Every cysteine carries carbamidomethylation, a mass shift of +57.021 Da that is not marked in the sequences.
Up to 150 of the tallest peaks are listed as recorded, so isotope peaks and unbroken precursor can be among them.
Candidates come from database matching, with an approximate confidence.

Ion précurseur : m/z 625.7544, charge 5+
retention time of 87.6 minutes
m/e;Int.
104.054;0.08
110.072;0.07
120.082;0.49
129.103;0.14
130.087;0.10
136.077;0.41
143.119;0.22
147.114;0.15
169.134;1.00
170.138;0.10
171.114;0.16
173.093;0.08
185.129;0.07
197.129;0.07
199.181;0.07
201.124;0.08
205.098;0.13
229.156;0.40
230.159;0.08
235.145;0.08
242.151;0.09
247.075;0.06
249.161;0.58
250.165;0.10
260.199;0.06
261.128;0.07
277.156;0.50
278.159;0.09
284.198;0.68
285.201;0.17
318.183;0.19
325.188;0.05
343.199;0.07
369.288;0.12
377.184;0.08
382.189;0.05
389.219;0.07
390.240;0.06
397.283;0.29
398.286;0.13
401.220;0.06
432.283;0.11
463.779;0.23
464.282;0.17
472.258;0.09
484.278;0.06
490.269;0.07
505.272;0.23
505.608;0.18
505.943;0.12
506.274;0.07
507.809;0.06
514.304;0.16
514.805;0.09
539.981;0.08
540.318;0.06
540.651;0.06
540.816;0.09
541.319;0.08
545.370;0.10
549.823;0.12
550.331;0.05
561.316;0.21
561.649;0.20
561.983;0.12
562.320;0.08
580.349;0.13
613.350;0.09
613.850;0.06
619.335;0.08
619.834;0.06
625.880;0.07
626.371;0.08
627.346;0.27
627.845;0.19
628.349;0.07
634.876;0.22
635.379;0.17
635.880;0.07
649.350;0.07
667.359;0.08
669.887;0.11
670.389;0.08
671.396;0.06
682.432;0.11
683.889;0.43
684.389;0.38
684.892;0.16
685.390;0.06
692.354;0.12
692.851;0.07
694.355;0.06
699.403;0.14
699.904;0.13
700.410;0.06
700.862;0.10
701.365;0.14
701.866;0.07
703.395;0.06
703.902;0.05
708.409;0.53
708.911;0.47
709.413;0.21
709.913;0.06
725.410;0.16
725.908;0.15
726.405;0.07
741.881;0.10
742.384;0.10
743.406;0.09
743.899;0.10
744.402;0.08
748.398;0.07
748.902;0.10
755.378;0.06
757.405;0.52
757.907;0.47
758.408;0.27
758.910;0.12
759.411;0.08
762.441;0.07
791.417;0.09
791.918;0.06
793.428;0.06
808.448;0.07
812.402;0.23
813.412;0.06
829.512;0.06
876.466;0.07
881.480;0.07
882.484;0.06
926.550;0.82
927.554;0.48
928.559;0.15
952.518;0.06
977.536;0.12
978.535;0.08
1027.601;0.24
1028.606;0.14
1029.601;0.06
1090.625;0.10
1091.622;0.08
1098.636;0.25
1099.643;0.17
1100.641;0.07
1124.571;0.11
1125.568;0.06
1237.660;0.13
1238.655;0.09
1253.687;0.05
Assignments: 147.114 [y1 +K], 260.199 [y2 +I], 432.283 [y4 +AT], 545.370 [y5 +I], 682.432 [y6 +H], 926.550 [y8 +PF], 463.779 [y8(2+)], 1027.601 [y9 +T], 514.304 [y9(2+)], 1098.636 [y10 +A], 549.823 [y10(2+)], 634.876 [y12(2+) +GI], 708.409 [y13(2+) +F], 277.156 [b2 +IY], 390.240 [b3 +I], 505.272 [b4 +D], 1253.687 [b10], 683.889 [b11(2+) +I], 757.405 [b12(2+) +M[+15.9949]], 129.103 [y1-H2O], 130.087 [y1-NH3], 540.816 [y10-H2O(2+)], 699.403 [y13-H2O(2+)], 748.398 [b12-H2O(2+)], 249.161 [a2], 143.119 [int. GI-CO], 169.134 [int. PV-CO], 171.114 [int. GI], 173.093 [int. AT], 185.129 [int. IA], 197.129 [int. PV], 201.124 [int. TV], 205.098 [int. FG], 242.151 [int. GIA], 261.128 [int. IM[+15.9949]], 318.183 [int. FGI], 343.199 [int. GIAT], 382.189 [int. PFH], 389.219 [int. FGIA], 401.220 [int. PVFG], 667.359 [int. PFHIAT], 104.054 [immonium M], 110.072 [immonium H], 120.082 [immonium F], 136.077 [immonium Y], 170.138 [int. PV-CO M+1], 250.165 [a2 M+1], 278.159 [b2 M+1], 464.282 [y8(2+) M+1], 506.274 [b4 M+1], 514.805 [y9(2+) M+1], 541.319 [y10-H2O(2+) M+1], 635.379 [y12(2+) M+1], 635.880 [y12(2+) M+2], 684.389 [b11(2+) M+1], 684.892 [b11(2+) M+2], 685.390 [b11(2+) M+3], 699.904 [y13-H2O(2+) M+1], 700.410 [y13-H2O(2+) M+2], 708.911 [y13(2+) M+1], 709.413 [y13(2+) M+2], 709.913 [y13(2+) M+3], 748.902 [b12-H2O(2+) M+1], 757.907 [b12(2+) M+1], 758.408 [b12(2+) M+2], 758.910 [b12(2+) M+3], 927.554 [y8 M+1], 928.559 [y8 M+2], 1028.606 [y9 M+1], 1029.601 [y9 M+2], 1099.643 [y10 M+1], 1100.641 [y10 M+2]
Potential peptides:
#1 IYIDKKYETVIM[+15.9949]PVFGIATPFHIATIK (99%)
PTMs: oxidation on M12
Formula: C150H234N32O38S
Theoretical neutral mass: 3123.7083 Da
Intensity explained: 62%
Protein match: FACT complex subunit SPT16 (SUPT16H, Q9Y5B9)
Position in protein: 529-555
Precursor neutral mass: 3123.736 Da

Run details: The biological material was derived from Homo sapiens. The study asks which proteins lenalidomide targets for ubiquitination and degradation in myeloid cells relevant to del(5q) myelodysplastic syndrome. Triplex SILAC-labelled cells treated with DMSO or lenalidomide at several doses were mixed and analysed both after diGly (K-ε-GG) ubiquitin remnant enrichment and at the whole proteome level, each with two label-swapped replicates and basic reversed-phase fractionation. Sample conditions: extract: whole proteome; method: triplex SILAC (light/medium/heavy), basic reversed-phase fractionation, Q Exactive; silac mix: light DMSO, medium lenalidomide 1 uM, heavy lenalidomide 10 uM; fraction: 14. The digesting enzyme was trypsin. Precursor fragmentation: HCD.